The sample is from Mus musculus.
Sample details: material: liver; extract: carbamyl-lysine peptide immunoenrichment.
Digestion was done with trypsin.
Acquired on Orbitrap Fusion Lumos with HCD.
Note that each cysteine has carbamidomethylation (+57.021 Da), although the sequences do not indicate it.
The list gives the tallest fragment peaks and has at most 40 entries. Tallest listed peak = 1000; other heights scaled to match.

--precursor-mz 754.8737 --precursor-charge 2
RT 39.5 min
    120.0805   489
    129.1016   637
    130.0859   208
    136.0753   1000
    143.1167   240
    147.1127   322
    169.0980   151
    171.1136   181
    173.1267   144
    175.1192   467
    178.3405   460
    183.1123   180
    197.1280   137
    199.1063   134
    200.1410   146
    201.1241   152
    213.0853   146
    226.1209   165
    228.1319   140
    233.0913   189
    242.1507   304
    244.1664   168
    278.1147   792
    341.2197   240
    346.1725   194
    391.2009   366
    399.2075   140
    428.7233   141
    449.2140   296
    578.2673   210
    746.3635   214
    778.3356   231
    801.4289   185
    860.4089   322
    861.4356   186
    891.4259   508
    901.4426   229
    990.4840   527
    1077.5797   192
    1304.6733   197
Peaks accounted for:
ion	m/z
y1 +K	147.11
y4 +GNM	449.21
y5 +E	578.27
y7 +EA	778.34
y8 +L	891.43
y9 +V	990.48
b2 +YN	278.11
b3 +L	391.20
y1-H2O	129.10
y1-NH3	130.09
precursor-NH3 2+	746.36
internal LQ	242.15
internal LQV	341.22
Y immonium	136.08
Hits:
  YNLQVLEAEGNMK (prob. 0.99)
Modifications: none
Calculated mass: 1507.7341 Da
Share of listed intensity explained: 52%
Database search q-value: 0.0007
Source protein: FAD synthase (Flad1, Q8R123)
Residues: 361-373
Protein's organism: Mus musculus
Stretches of unproven order: Y1-N2, E7-A8, G10-M12